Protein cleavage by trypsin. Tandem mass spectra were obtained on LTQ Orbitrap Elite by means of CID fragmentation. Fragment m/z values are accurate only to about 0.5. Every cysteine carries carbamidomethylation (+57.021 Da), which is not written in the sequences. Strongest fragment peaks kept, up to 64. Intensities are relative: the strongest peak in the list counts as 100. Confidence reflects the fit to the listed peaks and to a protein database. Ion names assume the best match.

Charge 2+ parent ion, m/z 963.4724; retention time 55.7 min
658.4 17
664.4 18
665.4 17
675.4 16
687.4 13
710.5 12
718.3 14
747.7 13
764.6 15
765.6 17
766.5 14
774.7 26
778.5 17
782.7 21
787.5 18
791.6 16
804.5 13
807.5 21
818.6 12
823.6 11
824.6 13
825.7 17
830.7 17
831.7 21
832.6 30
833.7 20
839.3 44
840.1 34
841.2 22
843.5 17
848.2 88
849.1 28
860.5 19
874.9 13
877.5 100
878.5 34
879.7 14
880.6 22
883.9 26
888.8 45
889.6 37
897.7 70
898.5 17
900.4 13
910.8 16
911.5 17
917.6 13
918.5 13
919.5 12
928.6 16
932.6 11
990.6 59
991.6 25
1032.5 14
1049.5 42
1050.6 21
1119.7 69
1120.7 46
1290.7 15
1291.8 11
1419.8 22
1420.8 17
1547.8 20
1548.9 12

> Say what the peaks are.
807.5 (y(7)) | 1049.5 (y(9)) | 664.4 (b(6)) | 778.5 (b(7)) | 877.5 (b(8)) | 990.6 (b(9)) | 1119.7 (b(10)) | 1290.7 (b(12)) | 1419.8 (b(13)) | 1547.8 (b(14)) | 848.2 (b(15)++) | 897.7 (b(16)++) | 1032.5 (y(9)-NH3) | 860.5 (b(8)-NH3) | 878.5 (b(8) isotope) | 991.6 (b(9) isotope) | 1050.6 (y(9) isotope) | 1120.7 (b(10) isotope) | 1291.8 (b(12) isotope) | 1420.8 (b(13) isotope) | 1548.9 (b(14) isotope)

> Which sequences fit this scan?
LGEHNINVLEGNEQFVN (99%)

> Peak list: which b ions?
b6, b7, b8, b9, b10, b12, b13, b14, b15 and b16.

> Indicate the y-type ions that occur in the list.
y7 and y9.

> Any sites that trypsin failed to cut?
None were missed.